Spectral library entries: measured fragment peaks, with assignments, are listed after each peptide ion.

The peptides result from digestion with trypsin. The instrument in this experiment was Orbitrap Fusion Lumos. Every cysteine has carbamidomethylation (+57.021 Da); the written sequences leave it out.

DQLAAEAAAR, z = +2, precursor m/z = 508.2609
101.071 (0.01) "immonium Q";
102.055 (0.01) "immonium E";
110.071 (0.10);
115.050 (0.02);
120.080 (0.01);
129.065 (0.03);
129.102 (0.02);
130.087 (0.01);
133.061 (0.35);
143.081 (0.02) "AA internal";
157.133 (0.02) "LA-28 internal";
158.093 (0.02) "y1-17";
169.133 (0.01);
175.118 (0.12) "y1";
181.060 (0.03);
184.071 (0.02);
184.111 (0.01);
185.127 (0.02) "LA internal";
187.001 (0.01);
195.749 (0.01);
197.128 (0.02);
199.071 (0.01);
209.055 (0.05);
210.040 (0.02);
216.097 (0.05) "a2";
226.082 (0.08) "b2-18";
227.065 (0.17) "b2-17";
229.127 (0.03) "y2-17";
233.128 (0.03);
244.092 (0.79) "b2";
246.156 (0.02) "y2";
249.124 (0.02);
269.106 (0.04);
272.123 (0.03) "AAE internal";
280.128 (0.02);
294.145 (0.03);
300.166 (0.02) "y3-17";
306.159 (0.09);
312.154 (0.07);
317.191 (0.04) "y3";
322.139 (0.02);
340.148 (0.04) "b3-17";
341.181 (0.02);
343.162 (0.03) "AAEA internal";
352.097 (0.02);
357.176 (0.17) "b3";
368.836 (0.01);
371.200 (0.02) "y4-17";
379.150 (0.02);
388.230 (0.20) "y4";
411.185 (0.02) "b4-17";
414.202 (0.02);
428.213 (0.02) "b4";
451.758 (0.02);
472.278 (0.02);
499.260 (0.02);
517.271 (0.21) "y5";
588.309 (0.60) "y6";
620.349 (0.02);
641.338 (0.01) "y7-18";
659.345 (1.00) "y7";
748.407 (0.05);
772.429 (0.79) "y8";
879.446 (0.06)
P(correct): 0.99

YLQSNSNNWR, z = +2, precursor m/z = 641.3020
101.071 (0.16) "immonium Q";
131.118 (0.02);
136.076 (0.60) "immonium Y";
171.076 (0.02);
175.119 (0.10) "y1";
188.102 (0.01) "QS-28 internal";
198.087 (0.03) "QS-18 internal";
199.071 (0.03);
202.082 (0.02) "SN internal";
216.097 (0.03) "QS internal";
225.122 (0.02);
242.150 (0.05) "LQ internal";
249.159 (0.64) "a2";
277.154 (0.14) "b2";
294.181 (0.01);
295.102 (0.02);
313.112 (0.02);
344.171 (0.02) "y2-17";
361.198 (0.09) "y2";
400.144 (0.02);
405.212 (0.05) "b3";
458.215 (0.02) "y3-17";
468.683 (0.02);
475.241 (0.07) "y3";
477.196 (0.02);
485.219 (0.03);
485.711 (0.05);
486.205 (0.04);
486.701 (0.01);
500.174 (0.01);
503.229 (0.01) "y8(2+)";
513.351 (0.01);
572.258 (0.03) "y4-17";
589.284 (0.11) "y4";
628.234 (0.02);
659.287 (0.02) "y5-17";
676.315 (0.23) "y5";
727.344 (0.01);
756.303 (0.02);
756.439 (0.01);
773.334 (0.04) "y6-17";
790.357 (0.28) "y6";
814.309 (0.01);
847.375 (0.01);
859.376 (0.04) "y7-18";
860.365 (0.08) "y7-17";
877.389 (1.00) "y7";
888.362 (0.02);
919.335 (0.02);
934.401 (0.01);
937.345 (0.03);
954.367 (0.07);
970.410 (0.03);
971.389 (0.03);
987.437 (0.42) "y8-18";
988.423 (0.31) "y8-17";
1005.448 (0.83) "y8";
1083.495 (0.03);
1100.515 (0.01) "y9-18";
1118.530 (0.08) "y9";
1128.518 (0.01)
P(correct): 0.99

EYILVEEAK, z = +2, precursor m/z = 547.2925
102.055 (0.03) "a1";
129.102 (0.08) "y1-18";
130.086 (0.03) "y1-17";
136.076 (0.13) "immonium Y";
147.113 (0.09) "y1";
170.060 (0.05);
185.092 (0.01);
185.165 (0.06) "LV-28 internal";
199.180 (0.09) "IL-28 internal";
200.139 (0.04) "y2-18";
201.123 (0.02) "y2-17";
202.086 (0.03);
213.159 (0.06) "LV internal";
218.150 (0.25) "y2";
220.096 (0.03);
227.175 (0.08) "IL internal";
229.118 (0.07) "VE internal";
230.149 (0.01);
241.081 (0.01) "EE-18 internal";
247.107 (0.26);
248.160 (0.08);
249.160 (0.04);
259.092 (0.04) "EE internal";
265.118 (0.75) "a2";
275.102 (0.12) "b2-18";
293.113 (0.33) "b2";
300.119 (0.05);
312.119 (0.02) "EEA-18 internal";
326.243 (0.01) "ILV internal";
329.181 (0.14) "y3-18";
330.129 (0.06) "EEA internal";
342.203 (0.04) "LVE internal";
347.192 (0.15) "y3";
358.161 (0.08) "VEE internal";
360.192 (0.12);
363.186 (0.03);
383.153 (0.02);
388.186 (0.27) "b3-18";
401.164 (0.05);
406.197 (0.06) "b3";
419.175 (0.01);
429.198 (0.06) "VEEA internal";
440.213 (0.01);
443.202 (0.02);
450.219 (0.04);
455.287 (0.02) "ILVE internal";
458.224 (0.15) "y4-18";
471.244 (0.07) "LVEE internal";
473.276 (0.03);
476.235 (0.48) "y4";
501.271 (0.06) "b4-18";
514.290 (0.02);
529.261 (0.05);
539.283 (0.01);
542.281 (0.05);
557.296 (0.01) "y5-18";
575.303 (0.78) "y5";
584.330 (0.01);
655.365 (0.02);
670.380 (0.02) "y6-18";
688.387 (1.00) "y6";
801.471 (0.46) "y7";
924.488 (0.04);
964.536 (0.02) "y8"
P(correct): 0.99

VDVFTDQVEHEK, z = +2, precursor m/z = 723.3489
110.071 (0.04) "immonium H";
120.081 (0.18) "immonium F";
130.086 (0.02) "y1-17";
147.113 (0.03) "y1";
169.097 (0.06);
187.108 (0.23) "a2";
215.102 (0.51) "b2";
219.149 (0.15) "VF-28 internal";
221.128 (0.05) "FT-28 internal";
247.144 (0.07) "VF internal";
249.097 (0.02) "EH-18 internal";
249.123 (0.06) "FT internal";
258.144 (0.07) "y2-18";
267.108 (0.13) "EH internal";
268.164 (0.03);
276.155 (0.09) "y2";
286.176 (0.04) "a3";
300.155 (0.03);
314.171 (0.34) "b3";
317.147 (0.02);
330.182 (0.02);
345.139 (0.05) "TDQ internal";
362.170 (0.05) "DVF internal";
376.190 (0.02) "y6-18(2+)";
395.203 (0.04) "y3-18";
396.152 (0.03) "EHE internal";
413.214 (0.38) "y3";
433.244 (0.03) "a4";
444.206 (0.02) "TDQV internal";
445.210 (0.04);
461.239 (0.03) "b4";
463.219 (0.05) "DVFT internal";
492.208 (0.03) "FTDQ internal";
524.247 (0.08) "y4-18";
542.256 (0.25) "y4";
562.282 (0.03) "b5";
573.251 (0.03);
591.275 (0.03);
609.264 (0.03);
641.324 (0.16) "y5";
682.319 (0.03);
710.308 (0.08);
720.312 (0.02);
738.303 (0.05);
751.375 (0.04) "y6-18";
752.358 (0.13) "y6-17";
769.382 (0.17) "y6";
805.370 (0.03) "b7";
811.359 (0.02);
829.387 (0.04);
839.351 (0.13);
857.372 (0.09);
866.396 (0.04) "y7-18";
884.409 (0.42) "y7";
967.443 (0.09) "y8-18";
968.433 (0.05) "y8-17";
985.455 (1.00) "y8";
987.423 (0.04);
1114.513 (0.20) "y9-18";
1132.525 (0.82) "y9";
1213.586 (0.07) "y10-18";
1231.592 (0.20) "y10";
1328.608 (0.03) "y11-18";
1346.621 (0.12) "y11"
P(correct): 0.99

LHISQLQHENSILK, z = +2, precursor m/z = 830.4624
110.071 (0.12) "immonium H";
129.102 (0.06) "y1-18";
130.086 (0.04) "y1-17";
147.112 (0.08) "y1";
166.061 (0.16);
178.133 (0.04);
178.211 (0.05);
201.123 (0.03) "IS internal";
223.155 (0.20) "a2";
234.123 (0.17);
251.150 (1.00) "b2";
260.196 (0.12) "y2";
329.182 (0.02) "ISQ internal";
364.234 (0.38) "b3";
364.283 (0.02);
433.253 (0.03) "b4-18";
451.268 (0.04) "b4";
460.316 (0.03) "y4";
543.788 (0.03) "b9(2+)";
544.276 (0.03);
563.257 (0.03);
574.355 (0.04) "y5";
578.781 (0.05);
579.322 (0.06) "b5";
587.777 (0.06);
691.866 (0.03) "b12-18(2+)";
692.401 (0.05) "b6";
703.398 (0.10) "y6";
705.385 (0.03) "y12(2+)";
707.385 (0.04);
709.437 (0.02);
723.346 (0.03);
820.462 (0.08) "b7";
822.429 (0.04);
836.421 (0.03);
837.395 (0.04);
840.455 (0.17) "y7";
906.407 (0.04);
924.423 (0.06);
950.484 (0.04);
951.492 (0.06) "y8-17";
957.519 (0.02) "b8";
968.506 (0.07) "y8";
1019.486 (0.11);
1037.495 (0.06);
1038.519 (0.02);
1081.599 (0.11) "y9";
1132.576 (0.07);
1150.588 (0.08);
1192.618 (0.03) "y10-17";
1200.615 (0.09) "b10";
1209.658 (0.05) "y10";
1263.679 (0.03);
1269.631 (0.31) "b11-18";
1269.645 (0.02);
1279.686 (0.04);
1287.642 (0.24) "b11";
1296.685 (0.39) "y11";
1296.698 (0.04);
1372.733 (0.08) "a12";
1392.748 (0.02) "y12-17";
1400.720 (0.06) "b12";
1409.775 (0.23) "y12";
1546.839 (0.15) "y13"
P(correct): 0.99